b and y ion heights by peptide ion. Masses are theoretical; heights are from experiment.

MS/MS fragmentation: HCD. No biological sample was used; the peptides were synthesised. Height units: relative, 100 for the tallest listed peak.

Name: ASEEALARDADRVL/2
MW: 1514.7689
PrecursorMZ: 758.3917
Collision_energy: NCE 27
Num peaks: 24
132.102 2 y1+
159.076 2 b2+
231.170 5 y2+
387.271 100 y3+
417.162 8 b4+
422.735 3 y7++
458.254 3 y8++
488.199 9 b5+
502.298 3 y4+
514.796 4 y9++
550.315 46 y10++
573.336 66 y5+
601.283 7 b6+
614.836 55 y11++
643.310 80 b12++
672.320 4 b7+
679.357 8 y12++
688.362 15 y6+
692.844 35 b13++
722.873 4 y13++
828.421 12 b8+
943.448 57 b9+
1014.485 3 b10+
1129.512 76 b11+

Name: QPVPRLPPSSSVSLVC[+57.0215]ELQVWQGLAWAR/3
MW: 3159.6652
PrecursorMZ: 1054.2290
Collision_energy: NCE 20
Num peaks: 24
175.119 22 y1+
246.156 23 y2+
432.235 39 y3+
503.272 45 y4+
616.357 13 y5+
673.378 46 y6+
723.409 17 b14++
772.943 24 b15++
801.437 27 y7+
808.904 12 y13++
974.022 28 b18++
987.516 100 y8+
1038.051 29 b19++
1051.546 12 y18++
1086.584 31 y9+
1087.586 82 b20++
1180.625 35 b21++
1214.643 29 y10+
1244.655 16 b22++
1292.173 12 y23++
1327.727 11 y11+
1329.707 22 b24++
1458.266 11 b26++
1616.800 13 y13+

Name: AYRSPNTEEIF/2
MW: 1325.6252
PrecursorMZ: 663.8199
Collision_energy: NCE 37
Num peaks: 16
166.086 26 y1+
235.108 2 b2+
279.170 8 y2+
288.150 2 b5++
345.172 1 b6++
391.209 13 b3+
395.696 7 b7++
460.217 4 b8++
478.241 8 b4+
524.738 2 b9++
575.294 1 b5+
689.337 22 b6+
790.384 15 b7+
919.427 53 b8+
1048.469 100 b9+
1161.553 2 b10+

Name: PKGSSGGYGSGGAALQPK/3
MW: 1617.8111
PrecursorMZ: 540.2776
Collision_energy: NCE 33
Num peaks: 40
147.113 10 y1+
226.155 35 b2+
243.158 1 y4++
244.166 100 y2+
278.676 4 y5++
283.176 6 b3+
314.195 5 y6++
342.706 1 y7++
367.677 1 b8++
370.208 14 b4+
371.216 3 y8++
372.224 18 y3+
396.188 1 b9++
414.732 1 y9++
439.704 3 b10++
457.241 6 b5+
485.308 39 y4+
496.725 3 b12++
514.262 9 b6+
532.244 3 b13++
553.285 6 y12++
556.345 78 y5+
567.762 1 b14++
571.283 39 b7+
624.304 6 b15++
625.312 1 y14++
627.382 28 y6+
684.404 43 y7+
688.334 3 b16++
734.347 28 b8+
741.425 66 y8+
791.368 30 b9+
828.457 19 y9+
878.400 10 b10+
885.479 26 y10+
935.422 4 b11+
992.443 8 b12+
1063.480 3 b13+
1134.517 4 b14+
1247.601 1 b15+